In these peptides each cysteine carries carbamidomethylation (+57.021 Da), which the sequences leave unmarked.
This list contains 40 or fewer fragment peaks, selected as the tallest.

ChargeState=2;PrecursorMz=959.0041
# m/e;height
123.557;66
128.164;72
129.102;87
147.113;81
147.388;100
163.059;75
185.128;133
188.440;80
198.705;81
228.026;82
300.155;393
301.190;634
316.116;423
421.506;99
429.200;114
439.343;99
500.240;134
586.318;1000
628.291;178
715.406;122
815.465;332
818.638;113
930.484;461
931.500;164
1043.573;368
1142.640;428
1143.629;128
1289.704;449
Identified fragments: y(1)-18 = 129.102; y(1) = 147.113; b(2) = 185.128; b(3) = 300.155; y(3) = 301.190; internal DEA = 316.116; b(4) = 429.200; b(5) = 500.240; y(6) = 586.318; b(6) = 628.291; y(8) = 815.465; y(9) = 930.484; y(10) = 1043.573; y(11) = 1142.640; y(12) = 1289.704
Call: ALDEAQFVIDTKPSTPGK, probability 0.99
Mods: none | Molecular formula: C85H137N21O29 | Monoisotopic mass: 1915.9891 Da | Mass error: +2.4 ppm | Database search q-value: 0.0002 | Taxon: Trichoplusia ni | Residues the ladder does not order: A1-L2, T11-K12, P13-T15, P16-G17

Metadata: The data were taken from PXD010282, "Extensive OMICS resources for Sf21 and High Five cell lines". Species listed for the study: Spodoptera frugiperda and Trichoplusia ni. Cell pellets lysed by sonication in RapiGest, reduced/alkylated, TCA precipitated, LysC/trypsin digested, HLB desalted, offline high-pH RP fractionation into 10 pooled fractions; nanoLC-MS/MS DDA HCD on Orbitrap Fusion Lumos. Sample conditions: strain: High Five; material: cells; extract: tryptic peptides, high pH reversed-phase prefractionated; method: MaxQuant Andromeda peak list, HCD FTMS. The digest was prepared with trypsin. The peak lists were processed by MaxQuant, which moves fragments of known charge to their 1+ m/z.